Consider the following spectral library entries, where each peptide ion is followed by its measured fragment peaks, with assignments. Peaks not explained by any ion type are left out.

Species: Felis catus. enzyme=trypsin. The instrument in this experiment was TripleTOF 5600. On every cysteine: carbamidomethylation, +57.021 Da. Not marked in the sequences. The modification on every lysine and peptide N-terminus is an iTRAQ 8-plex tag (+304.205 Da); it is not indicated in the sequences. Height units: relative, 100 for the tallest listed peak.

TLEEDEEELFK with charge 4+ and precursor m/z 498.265
(1150.561,8) [b7]
(1021.489,15) [b6]
(892.461,14) [b5]
(874.459,7) [b5-H2O]
(777.424,11) [b4]
(648.379,15) [b3]
(630.362,6) [b3-H2O]
(620.376,9) [a3]
(598.382,7) [y2]
(519.351,11) [b2]
(501.328,15) [b2-H2O]
(491.359,6) [a2]
(451.315,100) [y1]
(406.259,38) [b1]
(305.211,20) [cleaved tag]
Conf.: 0.99

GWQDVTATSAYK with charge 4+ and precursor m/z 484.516
(890.481,5) [b5]
(791.400,5) [b4]
(676.378,6) [b3]
(614.380,35) [y2]
(548.309,14) [b2]
(520.318,9) [a2]
(451.315,100) [y1]
(362.233,55) [b1]
(305.213,17) [cleaved tag]
(159.093,29) [W immonium]
(136.077,79) [Y immonium]
Conf.: 0.99

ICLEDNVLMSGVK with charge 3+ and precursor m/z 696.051
(1148.613,26) [b7]
(1049.540,53) [b6]
(935.469,26) [b5]
(825.489,25) [y5]
(820.454,15) [b4]
(607.401,21) [y3]
(578.330,17) [b2]
(550.392,14) [y2]
(451.319,100) [y1]
(418.299,92) [b1]
(390.300,14) [a1]
Conf.: 0.99

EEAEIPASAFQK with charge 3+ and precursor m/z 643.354
(1052.604,2) [y7]
(1044.545,2) [b7]
(884.521,5) [y5]
(876.463,49) [b5]
(797.472,2) [y4]
(763.373,100) [b4]
(735.382,14) [a4]
(726.438,16) [y3]
(634.333,31) [b3]
(606.339,5) [a3]
(579.370,15) [y2]
(563.294,25) [b2]
(562.341,16) [y2-NH3]
(561.365,2) [y2-H2O]
(535.302,4) [a2]
(451.316,31) [y1]
(434.253,20) [b1]
(327.167,3) [internal PASA]
(305.210,6) [cleaved tag]
(276.135,3) [internal FQ]
(256.128,10) [internal PAS]
(238.119,18) [internal PAS-H2O]
(201.087,2) [internal EA]
(169.097,12) [internal PA]
(141.102,10) [internal PA-CO]
Conf.: 0.99

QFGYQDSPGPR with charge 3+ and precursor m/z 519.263
(976.436,12) [y9]
(756.354,30) [y7]
(739.348,21) [y7-NH3]
(738.353,11) [y7-H2O]
(637.363,30) [b3]
(628.306,25) [y6]
(580.341,21) [b2]
(513.284,54) [y5]
(513.257,22) [p-H2O³⁺]
(433.269,100) [b1]
(426.252,48) [y4]
(409.217,13) [y4-NH3]
(405.270,11) [a1]
(329.197,12) [y3]
(255.149,18) [y2-NH3]
(175.120,19) [y1]
(136.078,84) [Y immonium]
(101.072,8) [Q immonium]
Conf.: 0.99